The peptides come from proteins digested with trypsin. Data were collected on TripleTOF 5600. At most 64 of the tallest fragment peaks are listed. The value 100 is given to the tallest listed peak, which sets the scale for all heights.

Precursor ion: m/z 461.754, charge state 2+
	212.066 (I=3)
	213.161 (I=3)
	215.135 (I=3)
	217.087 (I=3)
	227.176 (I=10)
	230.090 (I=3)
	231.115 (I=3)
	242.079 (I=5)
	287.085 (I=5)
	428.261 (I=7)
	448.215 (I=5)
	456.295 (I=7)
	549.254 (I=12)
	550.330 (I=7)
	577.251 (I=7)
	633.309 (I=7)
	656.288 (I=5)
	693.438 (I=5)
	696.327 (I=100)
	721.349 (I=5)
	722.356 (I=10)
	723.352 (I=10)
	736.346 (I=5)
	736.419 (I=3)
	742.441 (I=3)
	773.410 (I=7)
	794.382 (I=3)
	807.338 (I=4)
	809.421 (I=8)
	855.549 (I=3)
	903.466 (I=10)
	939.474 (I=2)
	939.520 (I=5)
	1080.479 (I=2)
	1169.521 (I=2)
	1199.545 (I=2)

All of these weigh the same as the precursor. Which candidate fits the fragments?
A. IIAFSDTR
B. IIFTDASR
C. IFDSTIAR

B fits best. How many b and y ions match? 3 for A, 5 for B and 1 for C.

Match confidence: near certain, 98%
Assignments:
| m/z | ion |
|---|---|
| 227.176 | b2 |
| 448.215 | y4 |
| 549.254 | y5 |
| 696.327 | y6 |
| 809.421 | y7 |